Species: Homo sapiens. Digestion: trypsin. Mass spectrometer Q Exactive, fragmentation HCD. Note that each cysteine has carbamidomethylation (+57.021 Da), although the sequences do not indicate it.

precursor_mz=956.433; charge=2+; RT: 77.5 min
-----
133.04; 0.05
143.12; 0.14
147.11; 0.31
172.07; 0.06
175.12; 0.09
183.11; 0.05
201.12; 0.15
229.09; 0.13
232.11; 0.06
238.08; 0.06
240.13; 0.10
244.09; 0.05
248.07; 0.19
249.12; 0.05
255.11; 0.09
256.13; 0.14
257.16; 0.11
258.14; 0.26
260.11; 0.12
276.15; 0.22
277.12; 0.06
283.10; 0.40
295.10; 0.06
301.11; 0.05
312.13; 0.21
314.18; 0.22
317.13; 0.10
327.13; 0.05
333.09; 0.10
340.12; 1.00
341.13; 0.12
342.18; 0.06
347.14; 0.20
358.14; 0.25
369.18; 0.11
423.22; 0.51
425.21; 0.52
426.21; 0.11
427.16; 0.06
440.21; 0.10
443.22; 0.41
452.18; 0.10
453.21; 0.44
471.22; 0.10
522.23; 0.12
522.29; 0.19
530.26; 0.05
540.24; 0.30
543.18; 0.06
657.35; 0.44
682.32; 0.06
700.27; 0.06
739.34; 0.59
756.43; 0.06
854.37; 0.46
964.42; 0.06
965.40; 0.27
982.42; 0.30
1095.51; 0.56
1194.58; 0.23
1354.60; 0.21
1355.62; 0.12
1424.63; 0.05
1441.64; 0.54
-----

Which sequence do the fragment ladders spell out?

The precursor is at m/z 956.433, its charge is 2+, and its neutral mass is 1910.851 Da.

y-ion ladder, read starting at the C-terminus, from H2O plus a proton (19.018):
y1 147.11: +128.09 = K
y2 276.15: +129.04 = E
y3 423.22: +147.07 = F
y4 522.29: +99.07 = V
y5 682.32: +160.03 = C(+57.02)
y6 739.34: +57.02 = G
y7 854.37: +115.03 = D
y8 982.42: +128.05 = Q
y9 1095.51: +113.09 = L/I
y10 1194.58: +99.07 = V
y11 1354.60: +160.02 = C(+57.02)
y12 1441.64: +87.04 = S
Taking the last y ion from MH+ leaves 470.22 = a gap, left open

b series read N-terminus first; origin at a proton (1.007):
b(n) 244.09: +243.08 = a mass that would fit D + Q, or E + N, or G + W
b(n) 301.11: +57.02 = G
b(n) 358.14: +57.03 = G
b(n) 471.22: +113.08 = L/I

Reading, N- to C-terminus: (243.08 Da)GGLSCVLQDGCVFEK (unresolved stretches are given as masses). Any L could be I.

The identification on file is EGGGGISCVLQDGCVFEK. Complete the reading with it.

Gap 243.08 -> EGG (243.086)
Total: 1910.850 Da calculated, 1910.851 Da from the precursor.

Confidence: 99%
Peak labels:
mz,ion
133.04,C(cam) immonium
147.11,y1
172.07,int(GGG)
183.11,int(IS-H2O)
201.12,int(IS)
229.09,int(GGGG)
232.11,int(CV-CO)
244.09,b3
248.07,int(SC)
249.12,int(FE-CO)
258.14,y2-H2O
260.11,int(CV)
276.15,y2
277.12,int(FE)
283.10,b4-H2O
301.11,b4
317.13,int(GCV)
333.09,int(DGC)
340.12,b5-H2O
347.14,int(SCV)
358.14,b5
423.22,y3
443.22,a6
453.21,b6-H2O
471.22,b6
522.29,y4
540.24,b7-H2O
682.32,y5
700.27,b8-H2O
739.34,y6
854.37,y7
964.42,y8-H2O
965.40,y8-NH3
982.42,y8
1095.51,y9
1194.58,y10
1354.60,y11
1424.63,y12-NH3
1441.64,y12